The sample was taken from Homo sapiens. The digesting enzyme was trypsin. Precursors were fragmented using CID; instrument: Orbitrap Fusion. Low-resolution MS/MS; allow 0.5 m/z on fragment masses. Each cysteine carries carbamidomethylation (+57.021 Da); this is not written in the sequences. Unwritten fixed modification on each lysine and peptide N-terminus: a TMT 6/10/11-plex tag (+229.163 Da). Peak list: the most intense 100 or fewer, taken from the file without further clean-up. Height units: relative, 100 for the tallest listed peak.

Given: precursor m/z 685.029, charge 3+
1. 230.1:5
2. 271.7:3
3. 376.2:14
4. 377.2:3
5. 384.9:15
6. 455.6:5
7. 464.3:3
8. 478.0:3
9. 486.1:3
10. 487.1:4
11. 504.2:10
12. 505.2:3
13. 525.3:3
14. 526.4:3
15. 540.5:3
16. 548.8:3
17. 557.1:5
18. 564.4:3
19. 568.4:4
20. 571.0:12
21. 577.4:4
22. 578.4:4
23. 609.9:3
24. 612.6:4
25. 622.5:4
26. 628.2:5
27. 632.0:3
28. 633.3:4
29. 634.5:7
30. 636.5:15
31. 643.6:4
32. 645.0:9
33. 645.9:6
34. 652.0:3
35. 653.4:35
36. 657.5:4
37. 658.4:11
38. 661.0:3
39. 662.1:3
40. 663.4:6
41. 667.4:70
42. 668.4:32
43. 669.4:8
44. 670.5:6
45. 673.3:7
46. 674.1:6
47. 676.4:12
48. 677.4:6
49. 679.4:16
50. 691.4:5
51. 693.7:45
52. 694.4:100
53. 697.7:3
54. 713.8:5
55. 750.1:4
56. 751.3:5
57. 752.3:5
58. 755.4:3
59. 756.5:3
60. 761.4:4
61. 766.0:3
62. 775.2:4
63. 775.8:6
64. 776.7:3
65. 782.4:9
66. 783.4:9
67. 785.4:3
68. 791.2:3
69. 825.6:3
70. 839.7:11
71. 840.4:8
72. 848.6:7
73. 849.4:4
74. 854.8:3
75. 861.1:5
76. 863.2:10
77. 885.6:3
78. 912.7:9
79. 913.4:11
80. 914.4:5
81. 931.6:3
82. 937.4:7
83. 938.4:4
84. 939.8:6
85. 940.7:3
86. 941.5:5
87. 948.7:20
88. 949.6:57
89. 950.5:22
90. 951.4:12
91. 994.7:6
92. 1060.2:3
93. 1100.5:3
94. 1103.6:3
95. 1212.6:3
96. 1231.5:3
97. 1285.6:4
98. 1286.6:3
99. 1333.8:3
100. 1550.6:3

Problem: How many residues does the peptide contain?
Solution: Length: 12 residues.

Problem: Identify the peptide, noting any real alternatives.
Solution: VGRPEWWMDYQK, 99%

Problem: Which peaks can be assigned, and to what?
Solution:
| m/z | ion |
|---|---|
| 376.2 | y1 |
| 377.2 | y1 13C |
| 384.9 | b5 2+ |
| 504.2 | y2 |
| 505.2 | y2 13C |
| 525.3 | b3-NH3 |
| 571.0 | b7 2+ |
| 636.5 | b8 2+ |
| 667.4 | y3 |
| 668.4 | y3 13C |
| 679.4 | precursor-H2O 3+ |
| 693.7 | b9 2+ |
| 782.4 | y4 |
| 839.7 | b11 2+ |
| 863.2 | y11 2+ |
| 913.4 | y5 |
| 914.4 | y5 13C |
| 1285.6 | y7 |
| 1286.6 | y7 13C |

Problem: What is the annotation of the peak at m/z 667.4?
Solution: mz=667.4; ion=y3; description=the last 3 residues (YQK), charge 1+

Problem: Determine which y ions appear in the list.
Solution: y1, y2, y3, y4, y5, y7 and y11.

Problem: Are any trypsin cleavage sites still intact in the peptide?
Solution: Missed cleavages: none.

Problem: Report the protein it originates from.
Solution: Proenkephalin-A (PENK, P01210), residues 217 to 228.